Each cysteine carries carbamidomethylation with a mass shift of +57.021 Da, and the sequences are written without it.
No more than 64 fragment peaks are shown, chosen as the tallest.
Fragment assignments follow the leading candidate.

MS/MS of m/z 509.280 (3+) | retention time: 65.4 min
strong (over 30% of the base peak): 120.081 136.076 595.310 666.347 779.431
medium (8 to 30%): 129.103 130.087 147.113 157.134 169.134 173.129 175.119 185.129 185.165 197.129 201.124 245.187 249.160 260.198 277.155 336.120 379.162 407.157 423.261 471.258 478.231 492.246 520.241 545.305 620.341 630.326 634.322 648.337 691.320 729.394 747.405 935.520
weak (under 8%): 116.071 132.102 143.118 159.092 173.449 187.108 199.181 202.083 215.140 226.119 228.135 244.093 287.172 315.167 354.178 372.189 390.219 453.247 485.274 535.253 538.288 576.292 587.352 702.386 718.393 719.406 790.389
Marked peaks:
| m/z | ion |
|---|---|
| 147.113 | y1+ |
| 260.198 | y2+ |
| 423.261 | y3+ |
| 538.288 | y4+ |
| 595.310 | y5+ |
| 666.347 | y6+ |
| 779.431 | y7+ |
| 390.219 | y7++ |
| 935.520 | y9+ |
| 277.155 | b2+ |
| 478.231 | b5+ |
| 648.337 | b7+ |
| 747.405 | b8+ |
| 129.103 | y1-H2O+ |
| 130.087 | y1-NH3+ |
| 630.326 | b7-H2O+ |
| 729.394 | b8-H2O+ |
| 249.160 | a2+ |
| 620.341 | a7+ |
| 719.406 | a8+ |
| 157.134 | internal-LA-CO |
| 185.129 | internal-LA |
| 202.083 | internal-SGG |
| 228.135 | internal-GGL |
| 244.093 | internal-AGD |
| 315.167 | internal-SGGL |
| 336.120 | internal-GDY |
| 407.157 | internal-AGDY |
| 136.076 | immonium Y |
Rank 1: IYSGGLGVLAGDYIK
Estimated probability: 0.75
Other candidates: IYSGGLGVLAGDYLK (prob. 0.25)
Leucine and isoleucine cannot be told apart here.

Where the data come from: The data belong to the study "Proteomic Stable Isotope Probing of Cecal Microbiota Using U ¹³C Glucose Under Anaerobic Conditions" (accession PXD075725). Proteomic stable isotope probing was used to identify active members of mouse cecal microbiota that assimilate carbon from glucose. Cecal microbiota were incubated anaerobically in deoxygenated M9 medium with 100% U-13C glucose, and proteins were analysed by metaproteomics to measure 13C incorporation. Recorded for this sample: organism: mouse cecal microbiota; treatment: 100% U-13C glucose labelling; medium: deoxygenated M9 medium with 0.3 g/L sodium thioglycolate; setting: anaerobic incubation. Proteins were digested with trypsin. Fragmentation was carried out by HCD, with Orbitrap Fusion Lumos as the instrument.